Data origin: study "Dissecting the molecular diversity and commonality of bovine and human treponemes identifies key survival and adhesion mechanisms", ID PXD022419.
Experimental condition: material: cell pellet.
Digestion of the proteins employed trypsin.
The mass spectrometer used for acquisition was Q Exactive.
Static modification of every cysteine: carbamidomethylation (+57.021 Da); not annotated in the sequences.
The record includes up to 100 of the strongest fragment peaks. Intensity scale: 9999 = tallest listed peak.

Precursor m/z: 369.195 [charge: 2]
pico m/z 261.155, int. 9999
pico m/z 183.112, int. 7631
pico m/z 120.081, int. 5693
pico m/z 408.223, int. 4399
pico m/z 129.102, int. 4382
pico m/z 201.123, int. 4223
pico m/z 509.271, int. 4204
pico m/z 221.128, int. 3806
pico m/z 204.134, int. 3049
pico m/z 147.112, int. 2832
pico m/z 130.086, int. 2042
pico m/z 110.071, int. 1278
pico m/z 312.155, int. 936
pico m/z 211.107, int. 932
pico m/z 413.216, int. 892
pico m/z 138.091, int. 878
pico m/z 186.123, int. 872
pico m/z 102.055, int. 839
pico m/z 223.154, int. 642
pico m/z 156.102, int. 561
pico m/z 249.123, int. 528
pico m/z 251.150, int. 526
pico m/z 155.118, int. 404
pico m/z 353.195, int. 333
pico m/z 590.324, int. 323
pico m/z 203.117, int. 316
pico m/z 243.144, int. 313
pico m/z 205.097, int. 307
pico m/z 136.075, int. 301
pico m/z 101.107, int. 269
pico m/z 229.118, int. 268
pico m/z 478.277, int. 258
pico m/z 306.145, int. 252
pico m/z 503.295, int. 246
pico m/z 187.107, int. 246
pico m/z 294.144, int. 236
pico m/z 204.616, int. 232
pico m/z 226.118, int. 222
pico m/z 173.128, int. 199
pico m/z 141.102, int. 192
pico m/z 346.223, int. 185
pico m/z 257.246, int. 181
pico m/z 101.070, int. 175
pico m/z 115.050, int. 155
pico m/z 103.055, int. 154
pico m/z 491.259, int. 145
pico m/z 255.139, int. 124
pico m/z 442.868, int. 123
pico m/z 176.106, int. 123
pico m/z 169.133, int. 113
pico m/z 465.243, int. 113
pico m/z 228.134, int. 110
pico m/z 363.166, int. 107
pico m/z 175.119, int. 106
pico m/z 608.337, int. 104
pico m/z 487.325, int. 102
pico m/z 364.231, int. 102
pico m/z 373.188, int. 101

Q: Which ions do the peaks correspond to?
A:
ion	m/z
y1 +K	147.112
y2 +G	204.134
y3 +G	261.155
y4 +F	408.223
y4^2	204.616
y5 +T	509.271
y5^2	255.139
y6 +V	608.337
b2 +EV	229.118
y1-H2O	129.102
y1-NH3	130.086
y2-H2O	186.123
y2-NH3	187.107
y3-H2O	243.144
y5-H2O	491.259
y6-H2O	590.324
b2-H2O	211.107
b3-H2O	312.155
a1	102.055
a2	201.123
internal GG	115.050
internal FG	205.097
internal TF-CO	221.128
internal TF	249.123
internal TFG	306.145
internal TFGG	363.166
imm. K	101.107
imm. F	120.081

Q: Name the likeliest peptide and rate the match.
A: EVTFGGK, 0.99